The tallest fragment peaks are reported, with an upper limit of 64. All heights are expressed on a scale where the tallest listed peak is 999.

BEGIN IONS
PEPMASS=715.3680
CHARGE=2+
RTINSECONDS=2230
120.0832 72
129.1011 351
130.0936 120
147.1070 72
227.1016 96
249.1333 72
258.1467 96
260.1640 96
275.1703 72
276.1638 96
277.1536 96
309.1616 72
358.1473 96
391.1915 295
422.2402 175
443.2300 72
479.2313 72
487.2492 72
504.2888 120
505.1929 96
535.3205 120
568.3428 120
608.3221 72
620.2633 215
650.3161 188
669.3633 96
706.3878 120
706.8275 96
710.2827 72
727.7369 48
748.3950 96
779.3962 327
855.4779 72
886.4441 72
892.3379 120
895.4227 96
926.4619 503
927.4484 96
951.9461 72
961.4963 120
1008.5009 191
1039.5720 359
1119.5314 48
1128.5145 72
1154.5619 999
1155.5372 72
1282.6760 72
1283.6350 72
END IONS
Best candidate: FKDIFEDIFQK - firm, 99%
Mods: none
Formula: C69H100N14O19
Precursor mass error: -5.2 ppm
Matched intensity: 53%
Cleavages seen: 9 of 10
Order taken from the database: E6-D7
Peak labels: 120.0832 F immonium | 129.1011 y1-H2O | 258.1467 y2-NH3 | 275.1703 y2 | 391.1915 b3 | 422.2402 y3 | 487.2492 b4-NH3 | 504.2888 b4 | 535.3205 y4 | 779.3962 y6 | 895.4227 b7 | 926.4619 y7 | 1008.5009 b8 | 1154.5619 y9 | 1282.6760 y10 | 1283.6350 b10

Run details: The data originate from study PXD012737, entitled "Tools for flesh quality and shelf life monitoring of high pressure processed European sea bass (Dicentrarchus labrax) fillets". Sample from Dicentrarchus labrax. Enzyme: trypsin. Acquisition instrument: TripleTOF 5600.